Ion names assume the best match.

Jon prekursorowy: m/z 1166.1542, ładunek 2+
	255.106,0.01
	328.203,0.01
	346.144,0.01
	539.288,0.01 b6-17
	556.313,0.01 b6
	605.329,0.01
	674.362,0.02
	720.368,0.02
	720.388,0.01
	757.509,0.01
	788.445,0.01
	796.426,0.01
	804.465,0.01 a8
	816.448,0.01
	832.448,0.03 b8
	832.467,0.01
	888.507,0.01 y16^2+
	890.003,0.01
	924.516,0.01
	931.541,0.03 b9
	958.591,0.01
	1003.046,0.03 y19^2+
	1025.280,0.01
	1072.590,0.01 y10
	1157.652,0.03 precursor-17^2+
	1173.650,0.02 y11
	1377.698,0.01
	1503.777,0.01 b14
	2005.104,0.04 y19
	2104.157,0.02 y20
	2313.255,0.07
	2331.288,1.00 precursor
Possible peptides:
- NLVTGAYLVNITDEAGKVVLNK, highly likely, 90%
Modified residues: none; Molecular formula: C104H175N27O33; Monoisotopic mass: 2330.2846 Da; Backbone bonds with an ion: 8 of 21; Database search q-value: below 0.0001; Protein match: T9SS C-terminal target domain-containing protein (D1632_00030, A0A3M7LGI3); Residues: 361-382; Observed mass: 2330.294 Da; Order not shown by the fragments: N1-L2, T4-A6, Y7-L8, N10-I11, D13-E14, A15-K22

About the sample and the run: organism=Chryseobacterium nematophagum. The sample: material: culture supernatant (secreted proteins); genotype: wild type; time: overnight culture; extract: TCA precipitation. Cleaved with trypsin. The instrument was timsTOF HT.